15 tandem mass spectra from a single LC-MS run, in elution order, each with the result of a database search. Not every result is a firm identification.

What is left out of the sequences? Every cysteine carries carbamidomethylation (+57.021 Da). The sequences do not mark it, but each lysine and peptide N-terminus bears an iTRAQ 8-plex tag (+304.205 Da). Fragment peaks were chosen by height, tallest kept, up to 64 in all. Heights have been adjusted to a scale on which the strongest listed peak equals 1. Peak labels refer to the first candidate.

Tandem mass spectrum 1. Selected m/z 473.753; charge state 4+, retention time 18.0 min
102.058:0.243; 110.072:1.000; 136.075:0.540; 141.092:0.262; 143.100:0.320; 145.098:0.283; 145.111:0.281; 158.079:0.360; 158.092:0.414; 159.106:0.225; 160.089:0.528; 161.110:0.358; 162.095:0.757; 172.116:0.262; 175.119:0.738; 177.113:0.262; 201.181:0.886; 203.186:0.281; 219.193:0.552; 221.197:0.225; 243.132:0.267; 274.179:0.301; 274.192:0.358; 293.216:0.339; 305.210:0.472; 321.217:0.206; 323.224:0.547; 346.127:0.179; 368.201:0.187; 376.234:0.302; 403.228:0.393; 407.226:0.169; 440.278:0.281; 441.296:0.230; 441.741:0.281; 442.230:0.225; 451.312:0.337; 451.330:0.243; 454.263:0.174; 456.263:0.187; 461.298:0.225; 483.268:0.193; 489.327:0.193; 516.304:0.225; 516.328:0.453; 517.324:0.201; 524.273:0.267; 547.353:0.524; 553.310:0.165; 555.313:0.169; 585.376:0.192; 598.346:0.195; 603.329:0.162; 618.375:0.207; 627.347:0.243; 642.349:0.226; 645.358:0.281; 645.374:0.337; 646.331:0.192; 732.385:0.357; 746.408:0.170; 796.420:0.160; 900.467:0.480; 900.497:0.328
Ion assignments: no ion series assigned
Top candidate: no peptide assigned

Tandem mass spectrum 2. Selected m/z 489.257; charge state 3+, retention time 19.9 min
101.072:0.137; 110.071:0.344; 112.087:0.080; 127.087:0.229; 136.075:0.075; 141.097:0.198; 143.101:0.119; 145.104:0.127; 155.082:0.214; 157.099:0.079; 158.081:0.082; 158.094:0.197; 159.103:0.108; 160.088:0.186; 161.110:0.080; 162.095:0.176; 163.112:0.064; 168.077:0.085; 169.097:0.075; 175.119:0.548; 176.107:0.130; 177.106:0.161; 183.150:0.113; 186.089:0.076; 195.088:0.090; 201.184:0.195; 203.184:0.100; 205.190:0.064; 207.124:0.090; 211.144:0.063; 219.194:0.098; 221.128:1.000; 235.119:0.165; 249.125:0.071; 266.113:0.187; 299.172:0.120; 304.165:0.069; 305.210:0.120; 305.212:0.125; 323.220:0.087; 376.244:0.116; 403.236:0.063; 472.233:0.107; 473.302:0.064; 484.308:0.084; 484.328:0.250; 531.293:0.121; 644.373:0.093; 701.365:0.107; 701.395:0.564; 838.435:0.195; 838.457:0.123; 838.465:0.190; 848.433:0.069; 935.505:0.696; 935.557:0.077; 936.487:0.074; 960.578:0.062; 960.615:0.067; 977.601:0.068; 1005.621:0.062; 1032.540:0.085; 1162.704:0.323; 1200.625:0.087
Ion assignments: no ion series assigned
Top candidate: none found

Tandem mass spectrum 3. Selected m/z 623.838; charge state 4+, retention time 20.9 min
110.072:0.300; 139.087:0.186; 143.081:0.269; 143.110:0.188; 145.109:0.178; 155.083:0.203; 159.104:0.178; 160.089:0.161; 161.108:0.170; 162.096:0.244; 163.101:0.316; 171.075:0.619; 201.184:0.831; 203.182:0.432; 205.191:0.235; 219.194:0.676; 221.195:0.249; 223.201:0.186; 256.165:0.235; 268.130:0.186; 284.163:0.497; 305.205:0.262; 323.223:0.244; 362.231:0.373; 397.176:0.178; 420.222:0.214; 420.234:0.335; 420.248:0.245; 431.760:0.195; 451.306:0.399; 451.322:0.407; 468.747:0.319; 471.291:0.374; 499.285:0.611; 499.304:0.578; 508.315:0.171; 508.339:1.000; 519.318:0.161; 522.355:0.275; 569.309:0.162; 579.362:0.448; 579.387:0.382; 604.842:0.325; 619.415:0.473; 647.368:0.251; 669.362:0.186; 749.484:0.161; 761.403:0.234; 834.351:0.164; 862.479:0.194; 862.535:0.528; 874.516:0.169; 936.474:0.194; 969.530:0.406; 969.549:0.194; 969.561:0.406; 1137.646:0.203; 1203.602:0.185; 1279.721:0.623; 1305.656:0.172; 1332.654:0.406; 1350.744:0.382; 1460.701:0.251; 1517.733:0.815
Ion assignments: no ion series assigned
Top candidate: unidentified

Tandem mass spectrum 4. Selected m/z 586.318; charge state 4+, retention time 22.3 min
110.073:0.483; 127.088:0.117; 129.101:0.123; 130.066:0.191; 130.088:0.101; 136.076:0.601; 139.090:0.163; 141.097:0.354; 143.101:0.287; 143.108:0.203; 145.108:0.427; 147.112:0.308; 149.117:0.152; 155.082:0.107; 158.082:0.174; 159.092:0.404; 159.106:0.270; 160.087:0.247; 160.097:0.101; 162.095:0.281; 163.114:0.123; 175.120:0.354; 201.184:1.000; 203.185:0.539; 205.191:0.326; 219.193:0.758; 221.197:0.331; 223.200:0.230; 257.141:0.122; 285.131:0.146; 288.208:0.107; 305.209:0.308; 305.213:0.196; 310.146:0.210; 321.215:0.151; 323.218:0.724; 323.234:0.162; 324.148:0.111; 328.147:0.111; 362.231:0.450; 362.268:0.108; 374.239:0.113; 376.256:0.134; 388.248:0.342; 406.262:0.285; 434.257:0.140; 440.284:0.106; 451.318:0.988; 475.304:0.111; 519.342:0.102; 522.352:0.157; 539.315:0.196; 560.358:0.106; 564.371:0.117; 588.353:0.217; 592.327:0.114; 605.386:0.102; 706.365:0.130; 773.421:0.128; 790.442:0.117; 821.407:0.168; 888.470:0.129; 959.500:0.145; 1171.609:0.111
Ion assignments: no ion series assigned
Top candidate: unidentified

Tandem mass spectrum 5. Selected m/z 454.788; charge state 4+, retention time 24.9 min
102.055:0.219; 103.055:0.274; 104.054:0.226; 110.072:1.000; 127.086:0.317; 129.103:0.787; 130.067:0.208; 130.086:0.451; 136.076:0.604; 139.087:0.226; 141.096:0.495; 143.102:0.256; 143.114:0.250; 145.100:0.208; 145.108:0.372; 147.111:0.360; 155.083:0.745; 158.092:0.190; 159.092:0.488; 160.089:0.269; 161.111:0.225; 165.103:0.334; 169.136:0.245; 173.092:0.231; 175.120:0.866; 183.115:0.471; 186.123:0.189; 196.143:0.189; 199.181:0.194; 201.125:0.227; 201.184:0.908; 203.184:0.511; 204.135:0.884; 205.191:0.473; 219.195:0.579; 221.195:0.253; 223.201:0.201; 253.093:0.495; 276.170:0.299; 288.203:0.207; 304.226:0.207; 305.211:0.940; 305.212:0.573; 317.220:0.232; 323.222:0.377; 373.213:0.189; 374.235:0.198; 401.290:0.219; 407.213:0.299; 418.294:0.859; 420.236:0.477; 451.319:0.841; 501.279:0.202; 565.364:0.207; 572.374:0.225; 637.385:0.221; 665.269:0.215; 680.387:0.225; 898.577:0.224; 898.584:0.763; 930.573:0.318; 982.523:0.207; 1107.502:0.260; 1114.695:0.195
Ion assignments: no ion series assigned
Top candidate: no peptide assigned

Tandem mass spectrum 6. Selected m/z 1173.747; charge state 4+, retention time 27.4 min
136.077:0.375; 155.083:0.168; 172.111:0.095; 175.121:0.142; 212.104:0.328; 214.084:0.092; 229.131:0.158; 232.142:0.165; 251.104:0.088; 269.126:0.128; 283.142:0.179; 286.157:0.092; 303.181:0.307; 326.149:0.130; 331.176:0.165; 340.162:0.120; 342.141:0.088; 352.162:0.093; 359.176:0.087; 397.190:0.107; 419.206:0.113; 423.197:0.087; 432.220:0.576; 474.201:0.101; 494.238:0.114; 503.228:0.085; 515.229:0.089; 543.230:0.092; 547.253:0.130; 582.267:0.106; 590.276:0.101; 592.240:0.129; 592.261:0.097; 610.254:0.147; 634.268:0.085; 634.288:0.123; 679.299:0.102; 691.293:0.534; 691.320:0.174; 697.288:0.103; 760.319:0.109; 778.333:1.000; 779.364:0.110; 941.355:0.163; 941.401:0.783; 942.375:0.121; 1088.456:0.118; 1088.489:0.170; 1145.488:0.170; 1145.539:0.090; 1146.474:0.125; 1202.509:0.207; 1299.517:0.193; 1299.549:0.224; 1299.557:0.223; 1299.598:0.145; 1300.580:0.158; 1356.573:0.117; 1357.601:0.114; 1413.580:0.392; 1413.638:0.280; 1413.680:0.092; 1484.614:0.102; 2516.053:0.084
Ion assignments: no ion series assigned
Top candidate: none found

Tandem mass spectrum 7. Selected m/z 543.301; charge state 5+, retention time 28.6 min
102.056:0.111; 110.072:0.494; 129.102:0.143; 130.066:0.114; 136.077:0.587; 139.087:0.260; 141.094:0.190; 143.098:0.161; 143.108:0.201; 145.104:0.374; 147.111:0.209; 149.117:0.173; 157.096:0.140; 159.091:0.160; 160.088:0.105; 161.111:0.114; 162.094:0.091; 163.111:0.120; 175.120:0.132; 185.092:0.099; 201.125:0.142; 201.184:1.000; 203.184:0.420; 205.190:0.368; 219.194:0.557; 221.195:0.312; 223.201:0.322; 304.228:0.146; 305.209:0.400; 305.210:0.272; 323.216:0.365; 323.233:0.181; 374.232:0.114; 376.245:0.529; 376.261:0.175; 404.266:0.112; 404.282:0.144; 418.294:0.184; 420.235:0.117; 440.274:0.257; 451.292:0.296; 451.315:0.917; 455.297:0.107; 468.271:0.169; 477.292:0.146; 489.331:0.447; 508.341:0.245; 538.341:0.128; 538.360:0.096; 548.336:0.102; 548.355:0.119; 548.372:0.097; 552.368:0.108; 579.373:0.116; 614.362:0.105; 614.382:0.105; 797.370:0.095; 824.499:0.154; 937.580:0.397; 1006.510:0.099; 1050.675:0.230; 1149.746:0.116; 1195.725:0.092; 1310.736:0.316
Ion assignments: no ion series assigned
Top candidate: no confident match

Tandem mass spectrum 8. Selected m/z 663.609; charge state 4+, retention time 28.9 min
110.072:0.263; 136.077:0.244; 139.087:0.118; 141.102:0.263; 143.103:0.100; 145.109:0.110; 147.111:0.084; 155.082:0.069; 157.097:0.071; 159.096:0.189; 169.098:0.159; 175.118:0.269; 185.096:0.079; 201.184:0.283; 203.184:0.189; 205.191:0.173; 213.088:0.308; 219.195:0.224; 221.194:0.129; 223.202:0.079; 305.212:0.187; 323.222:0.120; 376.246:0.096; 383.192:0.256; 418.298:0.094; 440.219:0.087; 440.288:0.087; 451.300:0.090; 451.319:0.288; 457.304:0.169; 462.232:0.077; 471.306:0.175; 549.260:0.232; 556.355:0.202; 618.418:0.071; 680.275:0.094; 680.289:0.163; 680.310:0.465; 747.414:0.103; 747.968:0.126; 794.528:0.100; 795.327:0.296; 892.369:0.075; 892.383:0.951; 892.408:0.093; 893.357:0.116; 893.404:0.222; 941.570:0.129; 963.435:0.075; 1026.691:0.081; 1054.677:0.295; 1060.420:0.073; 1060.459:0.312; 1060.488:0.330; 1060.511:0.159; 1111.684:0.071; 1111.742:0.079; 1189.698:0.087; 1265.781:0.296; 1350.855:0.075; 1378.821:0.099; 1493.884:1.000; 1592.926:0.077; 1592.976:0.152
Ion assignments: no ion series assigned
Top candidate: not identified

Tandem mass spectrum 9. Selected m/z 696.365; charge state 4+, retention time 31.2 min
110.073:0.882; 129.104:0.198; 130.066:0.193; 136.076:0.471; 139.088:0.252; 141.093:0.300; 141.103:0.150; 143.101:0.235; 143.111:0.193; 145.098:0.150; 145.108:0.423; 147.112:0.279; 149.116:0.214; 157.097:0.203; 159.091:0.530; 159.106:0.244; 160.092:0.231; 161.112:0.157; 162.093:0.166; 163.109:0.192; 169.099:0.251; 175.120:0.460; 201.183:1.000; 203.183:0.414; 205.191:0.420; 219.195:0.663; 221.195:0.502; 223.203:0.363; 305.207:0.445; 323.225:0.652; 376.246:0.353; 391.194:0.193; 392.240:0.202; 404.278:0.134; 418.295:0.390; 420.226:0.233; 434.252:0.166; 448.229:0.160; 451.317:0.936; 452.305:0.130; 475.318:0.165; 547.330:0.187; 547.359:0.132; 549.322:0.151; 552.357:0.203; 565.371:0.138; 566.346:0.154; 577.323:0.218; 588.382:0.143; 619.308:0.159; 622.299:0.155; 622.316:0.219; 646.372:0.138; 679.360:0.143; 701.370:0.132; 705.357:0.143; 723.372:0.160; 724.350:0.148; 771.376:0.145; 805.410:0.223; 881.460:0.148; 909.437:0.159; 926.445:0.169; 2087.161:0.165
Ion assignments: no ion series assigned
Top candidate: not identified

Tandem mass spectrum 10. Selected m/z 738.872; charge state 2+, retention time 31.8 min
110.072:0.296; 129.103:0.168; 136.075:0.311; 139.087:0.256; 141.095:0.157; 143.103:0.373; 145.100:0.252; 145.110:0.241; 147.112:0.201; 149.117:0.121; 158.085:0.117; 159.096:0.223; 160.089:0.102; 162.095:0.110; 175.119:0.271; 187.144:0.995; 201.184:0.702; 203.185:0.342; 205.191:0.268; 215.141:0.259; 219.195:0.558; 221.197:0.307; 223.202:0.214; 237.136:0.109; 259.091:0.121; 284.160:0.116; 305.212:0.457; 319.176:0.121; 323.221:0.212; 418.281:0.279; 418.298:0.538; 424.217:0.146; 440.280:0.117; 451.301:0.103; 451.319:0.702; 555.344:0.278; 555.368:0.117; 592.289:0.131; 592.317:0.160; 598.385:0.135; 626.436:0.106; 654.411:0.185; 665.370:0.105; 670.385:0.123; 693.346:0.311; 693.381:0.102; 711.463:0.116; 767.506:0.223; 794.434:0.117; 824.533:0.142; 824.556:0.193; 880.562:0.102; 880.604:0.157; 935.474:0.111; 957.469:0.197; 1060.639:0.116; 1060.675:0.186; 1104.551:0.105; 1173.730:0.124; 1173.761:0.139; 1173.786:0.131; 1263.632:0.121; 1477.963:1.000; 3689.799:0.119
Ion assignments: no ion series assigned
Top candidate: no confident match

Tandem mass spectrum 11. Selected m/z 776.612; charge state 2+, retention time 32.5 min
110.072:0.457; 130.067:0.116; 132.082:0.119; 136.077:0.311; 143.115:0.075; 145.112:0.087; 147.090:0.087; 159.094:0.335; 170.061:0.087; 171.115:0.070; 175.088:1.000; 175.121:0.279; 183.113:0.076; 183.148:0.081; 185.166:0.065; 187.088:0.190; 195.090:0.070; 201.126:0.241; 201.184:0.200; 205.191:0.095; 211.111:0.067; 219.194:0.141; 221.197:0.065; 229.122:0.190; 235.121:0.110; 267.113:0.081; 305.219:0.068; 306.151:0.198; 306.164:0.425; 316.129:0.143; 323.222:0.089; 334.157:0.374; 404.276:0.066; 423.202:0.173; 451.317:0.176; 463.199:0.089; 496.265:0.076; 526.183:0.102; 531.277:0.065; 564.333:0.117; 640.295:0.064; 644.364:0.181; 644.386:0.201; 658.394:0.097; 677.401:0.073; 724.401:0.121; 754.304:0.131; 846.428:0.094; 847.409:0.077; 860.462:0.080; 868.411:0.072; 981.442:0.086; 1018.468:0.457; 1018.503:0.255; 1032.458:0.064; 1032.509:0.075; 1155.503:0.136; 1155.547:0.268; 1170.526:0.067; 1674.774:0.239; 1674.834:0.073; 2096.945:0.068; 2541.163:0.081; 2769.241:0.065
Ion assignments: no ion series assigned
Top candidate: no reliable match

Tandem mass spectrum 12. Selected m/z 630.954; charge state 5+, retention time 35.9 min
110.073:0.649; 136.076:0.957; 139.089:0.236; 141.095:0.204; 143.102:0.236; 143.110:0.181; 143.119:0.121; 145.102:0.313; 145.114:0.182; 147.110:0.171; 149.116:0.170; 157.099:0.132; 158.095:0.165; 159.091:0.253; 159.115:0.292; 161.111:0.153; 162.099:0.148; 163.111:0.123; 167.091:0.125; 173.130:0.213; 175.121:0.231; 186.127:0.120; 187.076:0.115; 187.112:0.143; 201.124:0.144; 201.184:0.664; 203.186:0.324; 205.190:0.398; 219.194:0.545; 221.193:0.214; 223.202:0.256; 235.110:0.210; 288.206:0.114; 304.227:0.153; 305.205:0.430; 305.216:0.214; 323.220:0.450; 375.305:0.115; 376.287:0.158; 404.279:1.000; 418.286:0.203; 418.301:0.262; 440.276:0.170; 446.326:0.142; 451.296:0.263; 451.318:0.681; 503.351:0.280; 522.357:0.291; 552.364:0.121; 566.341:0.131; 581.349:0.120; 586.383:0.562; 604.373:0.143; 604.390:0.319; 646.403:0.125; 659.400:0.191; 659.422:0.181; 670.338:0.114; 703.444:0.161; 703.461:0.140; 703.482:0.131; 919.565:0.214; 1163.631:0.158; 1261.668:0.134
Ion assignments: no ion series assigned
Top candidate: unassigned

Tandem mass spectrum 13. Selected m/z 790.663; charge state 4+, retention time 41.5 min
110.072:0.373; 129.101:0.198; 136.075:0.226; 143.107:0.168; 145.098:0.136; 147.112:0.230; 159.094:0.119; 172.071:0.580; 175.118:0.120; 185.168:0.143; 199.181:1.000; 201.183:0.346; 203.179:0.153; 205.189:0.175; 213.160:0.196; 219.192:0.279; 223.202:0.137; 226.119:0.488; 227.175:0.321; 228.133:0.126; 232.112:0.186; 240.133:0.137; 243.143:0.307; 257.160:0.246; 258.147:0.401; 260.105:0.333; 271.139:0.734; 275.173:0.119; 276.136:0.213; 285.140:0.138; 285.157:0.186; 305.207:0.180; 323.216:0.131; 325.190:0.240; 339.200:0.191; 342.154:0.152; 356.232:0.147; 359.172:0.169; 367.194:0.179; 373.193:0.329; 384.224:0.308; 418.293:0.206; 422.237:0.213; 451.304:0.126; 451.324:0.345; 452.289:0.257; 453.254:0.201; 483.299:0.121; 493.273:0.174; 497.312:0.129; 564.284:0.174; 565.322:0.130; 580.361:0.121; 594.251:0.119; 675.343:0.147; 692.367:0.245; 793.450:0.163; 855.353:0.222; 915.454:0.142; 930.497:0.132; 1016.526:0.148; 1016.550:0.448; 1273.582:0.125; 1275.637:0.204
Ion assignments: no ion series assigned
Top candidate: no peptide assigned

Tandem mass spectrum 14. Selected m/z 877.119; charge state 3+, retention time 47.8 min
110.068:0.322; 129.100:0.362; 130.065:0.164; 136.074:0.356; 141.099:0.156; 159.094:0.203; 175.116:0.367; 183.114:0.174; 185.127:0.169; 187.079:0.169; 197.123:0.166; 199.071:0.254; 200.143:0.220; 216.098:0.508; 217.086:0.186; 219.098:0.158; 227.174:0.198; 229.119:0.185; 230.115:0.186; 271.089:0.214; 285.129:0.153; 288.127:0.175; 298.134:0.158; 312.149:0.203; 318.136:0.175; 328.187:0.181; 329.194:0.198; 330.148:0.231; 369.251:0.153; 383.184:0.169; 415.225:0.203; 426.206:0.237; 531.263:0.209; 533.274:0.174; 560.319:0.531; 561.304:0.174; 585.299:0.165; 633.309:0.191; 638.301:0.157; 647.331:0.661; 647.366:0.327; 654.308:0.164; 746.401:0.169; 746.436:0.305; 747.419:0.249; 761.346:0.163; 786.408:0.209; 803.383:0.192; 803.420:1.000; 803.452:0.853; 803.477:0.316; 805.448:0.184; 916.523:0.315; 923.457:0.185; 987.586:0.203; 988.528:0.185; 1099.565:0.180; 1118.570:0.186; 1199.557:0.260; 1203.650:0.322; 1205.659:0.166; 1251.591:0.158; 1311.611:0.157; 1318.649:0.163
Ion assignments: no ion series assigned
Top candidate: not identified

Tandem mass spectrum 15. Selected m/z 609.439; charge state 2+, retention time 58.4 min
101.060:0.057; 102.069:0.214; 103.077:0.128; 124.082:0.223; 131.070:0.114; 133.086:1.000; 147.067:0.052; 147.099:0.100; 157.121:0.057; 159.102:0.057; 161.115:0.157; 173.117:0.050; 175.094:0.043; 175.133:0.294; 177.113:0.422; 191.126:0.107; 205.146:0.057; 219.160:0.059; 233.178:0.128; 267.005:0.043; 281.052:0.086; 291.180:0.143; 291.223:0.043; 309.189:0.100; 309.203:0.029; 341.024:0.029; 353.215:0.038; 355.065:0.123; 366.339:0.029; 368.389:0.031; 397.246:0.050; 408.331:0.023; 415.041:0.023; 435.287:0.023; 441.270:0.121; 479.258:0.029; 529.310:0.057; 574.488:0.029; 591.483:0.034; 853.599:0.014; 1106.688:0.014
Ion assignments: no ion series assigned
Top candidate: unidentified

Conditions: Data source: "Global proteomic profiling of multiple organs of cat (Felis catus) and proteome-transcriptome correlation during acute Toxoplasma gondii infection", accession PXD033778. The specimen is from Felis catus. Conditions of this sample: time: 7 days post-infection. The protein sample was treated with trypsin for digestion. Mass spectrometer: TripleTOF 5600.